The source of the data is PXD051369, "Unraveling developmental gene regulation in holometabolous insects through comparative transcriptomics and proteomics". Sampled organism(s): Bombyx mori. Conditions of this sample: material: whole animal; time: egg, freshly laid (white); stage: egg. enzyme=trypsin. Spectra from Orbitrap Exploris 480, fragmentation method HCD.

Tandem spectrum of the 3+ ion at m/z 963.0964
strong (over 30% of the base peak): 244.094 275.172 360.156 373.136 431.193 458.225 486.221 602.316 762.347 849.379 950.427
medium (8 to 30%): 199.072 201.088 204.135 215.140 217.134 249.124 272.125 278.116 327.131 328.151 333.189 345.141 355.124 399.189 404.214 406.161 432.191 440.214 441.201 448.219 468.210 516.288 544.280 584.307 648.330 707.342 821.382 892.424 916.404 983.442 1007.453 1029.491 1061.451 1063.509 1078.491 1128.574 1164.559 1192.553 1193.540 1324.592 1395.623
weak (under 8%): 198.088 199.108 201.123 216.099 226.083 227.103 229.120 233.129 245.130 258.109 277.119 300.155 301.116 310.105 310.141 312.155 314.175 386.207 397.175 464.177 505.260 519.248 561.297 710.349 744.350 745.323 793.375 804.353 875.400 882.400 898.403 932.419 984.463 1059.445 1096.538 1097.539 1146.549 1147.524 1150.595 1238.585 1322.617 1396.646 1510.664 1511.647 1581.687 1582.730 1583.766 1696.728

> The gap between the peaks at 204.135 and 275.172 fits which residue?
It works out to 71.037, which fits alanine (A) (residue mass 71.037).

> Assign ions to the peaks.
| m/z | ion |
|---|---|
| 204.135 | y2 +GK |
| 275.172 | y3 +A |
| 404.214 | y4 +E |
| 505.260 | y5 +T |
| 602.316 | y6 +P |
| 762.347 | y7 +C[Carbamidomethyl] |
| 849.379 | y8 +S |
| 950.427 | y9 +T |
| 1063.509 | y10 +L |
| 1164.559 | y11 +T |
| 1324.592 | y12 +C[Carbamidomethyl] |
| 1395.623 | y13 +A |
| 1510.664 | y14 +D |
| 1581.687 | y15 +A |
| 244.094 | b3 +N[Deamidated]GA |
| 373.136 | b4 +E |
| 486.221 | b5 +I |
| 916.404 | b9 |
| 1029.491 | b10 +L |
| 1192.553 | b11 +Y |
| 386.207 | y4-H2O |
| 584.307 | y6-H2O |
| 745.323 | y7-NH3 |
| 932.419 | y9-H2O |
| 1146.549 | y11-H2O |
| 1147.524 | y11-NH3 |
| 226.083 | b3-H2O |
| 355.124 | b4-H2O |
| 468.210 | b5-H2O |
| 898.403 | b9-H2O |
| 216.099 | a3 |
| 345.141 | a4 |
| 458.225 | a5 |
| 199.108 | internal PT |
| 201.088 | internal AE |
| 215.140 | internal TL |
| 217.134 | internal PF-CO |
| 245.130 | internal PF |
| 258.109 | internal GAE |
| 278.116 | internal YN |
| 300.155 | internal DAL |
| 301.116 | internal NAD |
| 310.141 | internal PTE-H2O |
| 328.151 | internal PTE |
| 360.156 | internal PFD |
| 399.189 | internal PTEA |
| 431.193 | internal PFDA |
| 464.177 | internal YNAD |
| 544.280 | internal PFDAL |
| 707.342 | internal PFDALY |

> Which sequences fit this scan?
N[Deamidated]GAEIPFDALYNADAC[Carbamidomethyl]TLTSC[Carbamidomethyl]PTEAGK (98%)